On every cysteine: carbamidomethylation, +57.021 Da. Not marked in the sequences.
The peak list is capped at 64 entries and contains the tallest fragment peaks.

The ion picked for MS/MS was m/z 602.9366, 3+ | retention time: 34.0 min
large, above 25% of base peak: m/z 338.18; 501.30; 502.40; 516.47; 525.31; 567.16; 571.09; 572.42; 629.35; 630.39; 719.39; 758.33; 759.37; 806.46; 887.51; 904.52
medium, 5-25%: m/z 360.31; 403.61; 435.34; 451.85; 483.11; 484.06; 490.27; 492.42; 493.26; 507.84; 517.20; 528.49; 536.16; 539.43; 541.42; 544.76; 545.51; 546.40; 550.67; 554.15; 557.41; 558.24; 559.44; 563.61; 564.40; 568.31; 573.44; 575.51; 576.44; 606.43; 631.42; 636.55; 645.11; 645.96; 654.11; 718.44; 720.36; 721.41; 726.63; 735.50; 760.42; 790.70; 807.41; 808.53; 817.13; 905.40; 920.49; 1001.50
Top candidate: KDM(ox)TNLSNEEQYYR
How sure: very high, 99%
Modifications: oxidation on M3 | Bonds covered: 9 of 13 | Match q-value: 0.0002 | Order not shown by the fragments: K1-N5
Annotated peaks: 338.18 = y2 +YR; 501.30 = y3 +Y; 629.35 = y4 +Q; 758.33 = y5 +E; 887.51 = y6 +E; 1001.50 = y7 +N; 544.76 = y8++ +S; 606.43 = b5; 719.39 = b6 +L; 360.31 = b6++; 806.46 = b7 +S; 920.49 = b8 +N; 525.31 = b9++ +E; 654.11 = b11++ +EQ; 735.50 = b12++ +Y; 817.13 = b13++ +Y; 492.42 = b4 or y7-H2O++; 502.40 = y3 M+1; 630.39 = y4 M+1; 720.36 = b6 M+1; 759.37 = y5 M+1; 807.41 = b7 M+1

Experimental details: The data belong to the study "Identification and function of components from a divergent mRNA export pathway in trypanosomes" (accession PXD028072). Species: Trypanosoma cruzi Dm28c. Sample conditions: strain: Dm28c; genotype: wild type. Digestion enzyme: trypsin. The data come from LTQ Orbitrap XL ETD. Low-resolution MS/MS; allow 0.5 m/z on fragment masses.